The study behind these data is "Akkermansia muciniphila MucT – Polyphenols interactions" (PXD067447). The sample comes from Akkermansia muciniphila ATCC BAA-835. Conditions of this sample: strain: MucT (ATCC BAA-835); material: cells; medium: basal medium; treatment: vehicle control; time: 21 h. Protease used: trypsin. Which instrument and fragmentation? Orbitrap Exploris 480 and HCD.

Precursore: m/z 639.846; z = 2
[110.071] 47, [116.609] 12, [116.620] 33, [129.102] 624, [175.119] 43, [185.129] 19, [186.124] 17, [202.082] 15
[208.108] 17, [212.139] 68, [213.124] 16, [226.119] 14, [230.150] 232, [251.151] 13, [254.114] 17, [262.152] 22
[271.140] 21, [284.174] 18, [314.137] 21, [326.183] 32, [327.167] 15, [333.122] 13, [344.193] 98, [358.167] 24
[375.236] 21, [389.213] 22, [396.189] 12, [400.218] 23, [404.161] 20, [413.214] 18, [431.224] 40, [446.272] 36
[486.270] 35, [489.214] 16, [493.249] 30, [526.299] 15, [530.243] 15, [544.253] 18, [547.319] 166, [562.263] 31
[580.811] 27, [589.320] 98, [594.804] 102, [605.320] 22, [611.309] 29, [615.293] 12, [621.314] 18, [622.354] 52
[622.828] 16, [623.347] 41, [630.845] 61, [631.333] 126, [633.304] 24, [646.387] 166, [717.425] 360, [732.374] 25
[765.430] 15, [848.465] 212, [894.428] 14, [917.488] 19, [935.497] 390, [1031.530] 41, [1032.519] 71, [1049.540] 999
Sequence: TKNSMAVTALSR, 0.99
Theoretical neutral mass: 1277.6762 Da
Cleavages seen: 11 of 11
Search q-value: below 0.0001
Residues the ladder does not order: none
What each peak is:
175.119	y1
262.152	y2
375.236	y3
446.272	y4
547.319	y5
646.387	y6
717.425	y7
848.465	y8
935.497	y9
1049.540	y10
589.320	y11^2+
230.150	b2
344.193	b3
431.224	b4
562.263	b5
633.304	b6
732.374	b7
917.488	y9-H2O
1031.530	y10-H2O
1032.519	y10-NH3
580.811	y11-NH3^2+
212.139	b2-H2O
213.124	b2-NH3
326.183	b3-H2O
327.167	b3-NH3
413.214	b4-H2O
544.253	b5-H2O
615.293	b6-H2O
630.845	p-H2O^2+
631.333	p-NH3^2+
185.129	int(AL)
202.082	int(NS)
333.122	int(NSM)
404.161	int(NSMA)